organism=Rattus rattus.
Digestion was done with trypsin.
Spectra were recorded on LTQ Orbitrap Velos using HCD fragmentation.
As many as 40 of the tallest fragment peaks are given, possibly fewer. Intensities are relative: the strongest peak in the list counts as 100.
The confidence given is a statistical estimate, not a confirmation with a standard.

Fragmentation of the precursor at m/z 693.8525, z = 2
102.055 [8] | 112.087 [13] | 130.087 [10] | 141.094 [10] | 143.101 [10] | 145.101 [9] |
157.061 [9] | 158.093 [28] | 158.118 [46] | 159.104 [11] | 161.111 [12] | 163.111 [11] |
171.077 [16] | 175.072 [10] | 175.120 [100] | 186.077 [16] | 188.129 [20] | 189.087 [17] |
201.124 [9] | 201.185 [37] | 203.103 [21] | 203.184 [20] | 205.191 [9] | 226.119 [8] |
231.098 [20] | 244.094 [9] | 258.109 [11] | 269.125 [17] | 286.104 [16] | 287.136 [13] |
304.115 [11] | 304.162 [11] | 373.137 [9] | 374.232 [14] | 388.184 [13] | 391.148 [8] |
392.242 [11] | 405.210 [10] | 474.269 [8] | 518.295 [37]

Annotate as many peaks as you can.
y1	175.12
y2	304.16
y3	405.21
y4	518.30
b1	392.24
y1-NH3	158.09
y2-NH3	287.14
y3-NH3	388.18
internal TSD-H2O	286.10
internal TSD	304.12
internal STSD	391.15
imm E	102.06
imm R-NH3	112.09

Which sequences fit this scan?
(+304.21)-SSSTSDITER
Certainty: 0.99
Lower-ranked matches: none close

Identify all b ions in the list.
b1.

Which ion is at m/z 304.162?
The annotation at m/z 304.162 is y2, which stands for the last 2 residues (ER), charge 1+.

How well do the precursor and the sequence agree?
The error is -2.6 ppm relative to the theoretical m/z of 693.8543.

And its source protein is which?
Ral GTPase-activating protein subunit alpha-2 (Ralgapa2, P86411, Rattus norvegicus), residues 763 to 772.